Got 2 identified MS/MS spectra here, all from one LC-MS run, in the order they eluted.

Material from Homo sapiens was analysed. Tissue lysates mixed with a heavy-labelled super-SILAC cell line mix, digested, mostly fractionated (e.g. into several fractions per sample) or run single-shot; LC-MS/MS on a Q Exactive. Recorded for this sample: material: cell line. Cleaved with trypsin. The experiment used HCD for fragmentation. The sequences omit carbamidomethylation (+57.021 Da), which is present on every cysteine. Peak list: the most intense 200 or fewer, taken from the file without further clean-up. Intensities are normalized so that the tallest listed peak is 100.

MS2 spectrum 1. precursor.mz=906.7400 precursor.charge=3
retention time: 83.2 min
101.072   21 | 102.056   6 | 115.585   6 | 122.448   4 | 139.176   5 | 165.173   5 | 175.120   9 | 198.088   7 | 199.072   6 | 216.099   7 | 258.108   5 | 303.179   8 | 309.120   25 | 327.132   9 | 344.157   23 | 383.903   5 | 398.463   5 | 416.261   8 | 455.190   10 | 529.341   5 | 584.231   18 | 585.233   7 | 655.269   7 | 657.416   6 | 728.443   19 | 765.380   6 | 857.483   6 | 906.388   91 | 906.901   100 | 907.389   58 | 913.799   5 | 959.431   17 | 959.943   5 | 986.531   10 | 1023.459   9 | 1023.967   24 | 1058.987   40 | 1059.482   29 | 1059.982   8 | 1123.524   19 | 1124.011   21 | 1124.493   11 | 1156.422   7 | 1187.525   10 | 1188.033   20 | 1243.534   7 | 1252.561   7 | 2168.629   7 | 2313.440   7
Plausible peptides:
- QSQQ[Deamidated]EAEEEEREEEEEAQIIQR [0.90]
- QSQQEAEEEEREEEEEAQIIQR selected as M+1 [0.05]
Annotation (best match): 101.072 is a1+; 102.056 is immonium E; 175.120 is y1+; 198.088 is b2-H2O+; 199.072 is b2-NH3+; 216.099 is b2+; 258.108 is int(QQ[Deamidated]); 303.179 is y2+; 327.132 is b3-NH3+; 344.157 is b3+; 416.261 is y3+; 455.190 is b4-H2O+; 529.341 is y4+; 584.231 is b5-H2O+; 585.233 is b5-H2O+ isotope; 655.269 is b6-H2O+; 657.416 is y5+; 728.443 is y6+; 765.380 is y12++; 857.483 is y7+; 986.531 is y8+; 1023.459 is y16++; 1058.987 is y17++; 1059.482 is y17++ isotope; 1059.982 is y17++ 2nd isotope; 1123.524 is y18++; 1188.033 is y19++; 1243.534 is y20-NH3++

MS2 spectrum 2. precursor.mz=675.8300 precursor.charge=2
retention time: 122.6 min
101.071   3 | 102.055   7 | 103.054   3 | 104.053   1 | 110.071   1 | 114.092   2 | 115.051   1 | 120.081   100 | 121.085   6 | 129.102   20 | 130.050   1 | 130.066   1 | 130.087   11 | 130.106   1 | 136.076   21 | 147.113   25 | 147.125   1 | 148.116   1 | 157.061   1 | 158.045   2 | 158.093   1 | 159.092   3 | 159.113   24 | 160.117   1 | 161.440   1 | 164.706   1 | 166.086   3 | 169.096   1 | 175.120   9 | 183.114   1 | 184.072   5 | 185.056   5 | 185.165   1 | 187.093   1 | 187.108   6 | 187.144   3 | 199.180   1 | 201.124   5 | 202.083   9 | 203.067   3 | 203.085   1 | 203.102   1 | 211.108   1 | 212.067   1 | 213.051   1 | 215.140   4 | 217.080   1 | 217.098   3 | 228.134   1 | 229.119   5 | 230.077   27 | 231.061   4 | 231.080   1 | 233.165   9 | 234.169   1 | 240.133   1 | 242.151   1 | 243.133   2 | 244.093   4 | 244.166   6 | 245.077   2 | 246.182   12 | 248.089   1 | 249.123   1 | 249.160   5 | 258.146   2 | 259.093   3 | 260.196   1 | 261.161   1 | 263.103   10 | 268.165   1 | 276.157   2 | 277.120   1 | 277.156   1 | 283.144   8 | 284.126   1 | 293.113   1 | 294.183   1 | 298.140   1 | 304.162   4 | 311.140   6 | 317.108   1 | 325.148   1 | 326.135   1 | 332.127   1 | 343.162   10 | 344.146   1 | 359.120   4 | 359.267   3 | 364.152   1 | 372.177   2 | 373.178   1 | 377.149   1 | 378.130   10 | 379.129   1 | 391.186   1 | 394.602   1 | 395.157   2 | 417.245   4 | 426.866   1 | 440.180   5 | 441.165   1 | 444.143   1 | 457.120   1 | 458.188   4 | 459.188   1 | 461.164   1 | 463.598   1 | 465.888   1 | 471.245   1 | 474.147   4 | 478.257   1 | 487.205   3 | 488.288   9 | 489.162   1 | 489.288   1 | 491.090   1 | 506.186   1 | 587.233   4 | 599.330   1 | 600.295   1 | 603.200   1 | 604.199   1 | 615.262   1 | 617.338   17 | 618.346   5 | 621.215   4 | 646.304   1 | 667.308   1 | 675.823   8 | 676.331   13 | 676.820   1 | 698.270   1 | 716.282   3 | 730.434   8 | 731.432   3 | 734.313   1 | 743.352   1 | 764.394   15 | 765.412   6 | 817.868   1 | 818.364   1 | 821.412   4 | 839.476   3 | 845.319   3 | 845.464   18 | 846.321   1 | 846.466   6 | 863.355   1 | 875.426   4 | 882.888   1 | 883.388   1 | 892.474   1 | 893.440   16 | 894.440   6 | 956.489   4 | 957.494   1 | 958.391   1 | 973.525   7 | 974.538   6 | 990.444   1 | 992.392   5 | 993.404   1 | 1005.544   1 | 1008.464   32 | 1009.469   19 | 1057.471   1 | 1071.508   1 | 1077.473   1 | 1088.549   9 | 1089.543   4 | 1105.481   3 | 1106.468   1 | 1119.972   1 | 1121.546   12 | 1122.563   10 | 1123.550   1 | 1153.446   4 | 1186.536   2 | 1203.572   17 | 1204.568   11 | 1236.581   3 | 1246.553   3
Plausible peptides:
- FN[Deamidated]DQDIEEIVK [0.90]
Annotation: 101.071 is immonium Q; 102.055 is immonium E; 120.081 is immonium F; 121.085 is immonium F isotope; 129.102 is y1-H2O+; 130.087 is y1-NH3+; 147.113 is y1+; 148.116 is y1+ isotope; 246.182 is y2+; 263.103 is b2+; 359.120 is int(N[Deamidated]DQ); 359.267 is y3+; 372.177 is int(IEE); 378.130 is b3+; 471.245 is int(EEIV); 474.147 is int(N[Deamidated]DQD); 478.257 is y8-H2O++; 487.205 is int(DIEE); 489.162 is b4-NH3+; 506.186 is b4+; 599.330 is y5-H2O+; 603.200 is b5-H2O+; 604.199 is b5-NH3+; 621.215 is b5+; 667.308 is precursor-NH3++; 675.823 is precursor++; 676.331 is precursor++ isotope; 716.282 is b6-H2O+; 730.434 is y6+; 731.432 is y6+ isotope; 734.313 is b6+; 845.319 is b7-H2O+; 845.464 is y7+; 846.321 is b7-H2O+ isotope; 846.466 is y7+ isotope; 863.355 is b7+; 956.489 is y8-NH3+; 957.494 is y8-NH3+ isotope; 973.525 is y8+; 992.392 is b8+; 1071.508 is y9-NH3+; 1077.473 is a9+; 1088.549 is y9+; 1089.543 is y9+ isotope; 1105.481 is b9+; 1186.536 is b10-H2O+; 1203.572 is y10+; 1204.568 is y10+ isotope